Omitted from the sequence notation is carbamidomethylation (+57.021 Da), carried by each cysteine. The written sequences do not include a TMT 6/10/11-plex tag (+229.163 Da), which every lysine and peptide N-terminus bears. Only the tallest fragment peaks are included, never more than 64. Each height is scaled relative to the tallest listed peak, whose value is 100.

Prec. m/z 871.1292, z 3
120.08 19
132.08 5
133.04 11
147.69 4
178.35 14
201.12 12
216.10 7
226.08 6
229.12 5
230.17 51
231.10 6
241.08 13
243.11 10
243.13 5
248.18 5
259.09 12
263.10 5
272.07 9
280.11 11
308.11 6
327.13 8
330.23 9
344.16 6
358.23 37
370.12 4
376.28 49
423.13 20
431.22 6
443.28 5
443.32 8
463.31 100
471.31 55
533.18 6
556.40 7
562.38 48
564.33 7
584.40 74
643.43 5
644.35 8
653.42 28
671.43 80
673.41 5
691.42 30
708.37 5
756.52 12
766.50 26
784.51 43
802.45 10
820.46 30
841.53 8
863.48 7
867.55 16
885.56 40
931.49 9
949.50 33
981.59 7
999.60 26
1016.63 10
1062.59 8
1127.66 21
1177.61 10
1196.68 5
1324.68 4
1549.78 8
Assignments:
376.28 y1 +K
463.31 y2 +S
562.38 y3 +V
691.42 y4 +E
820.46 y5 +E
949.50 y6 +E
1062.59 y7 +I
1177.61 y8 +D
1324.68 y9 +F
358.23 b1 +Q
471.31 b2 +L
584.40 b3 +L
671.43 b4 +S
784.51 b5 +L
885.56 b6 +T
999.60 b7 +N
1127.66 b8 +Q
1549.78 b11 +CFD
673.41 y4-H2O
802.45 y5-H2O
931.49 y6-H2O
653.42 b4-H2O
766.50 b5-H2O
867.55 b6-H2O
981.59 b7-H2O
330.23 a1
443.32 a2
556.40 a3
643.43 a4
756.52 a5
201.12 internal LS
216.10 internal TN
229.12 internal DI
231.10 internal EE-CO
241.08 internal EE-H2O
243.11 internal NQ
243.13 internal IE
259.09 internal EE
263.10 internal FD
280.11 internal CF-CO
308.11 internal CF
344.16 internal TNQ
423.13 internal CFD
120.08 immonium F
133.04 immonium C(cam)
230.17 intact tag
Best hit: QLLSLTNQCFDIEEEVSK (99%)
Elemental formula: C108[13C]8H189N25[15N]2O38S | Monoisotopic mass: 2610.3617 Da | Precursor error: +1.6 ppm | Neutral mass: 2610.366 Da

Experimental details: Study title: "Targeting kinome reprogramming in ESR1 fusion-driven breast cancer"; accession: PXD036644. Species in the dataset: Homo sapiens and Mus musculus. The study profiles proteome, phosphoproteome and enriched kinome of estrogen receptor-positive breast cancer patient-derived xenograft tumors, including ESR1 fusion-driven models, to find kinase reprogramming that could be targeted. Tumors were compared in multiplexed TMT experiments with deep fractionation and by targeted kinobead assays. Cryo-pulverized tumors lysed in 8M urea, LysC/trypsin digested, TMT11 labelled, high-pH RP fractionated (96 to 25 fractions); Fe-NTA phosphopeptide enrichment; Easy-nLC 1200 with Orbitrap Fusion Lumos, HCD. The sample: material: patient-derived xenograft tumor; clinical group: ER-positive breast cancer; fraction: 04. Proteolytic enzyme: trypsin. Precursor fragmentation: HCD.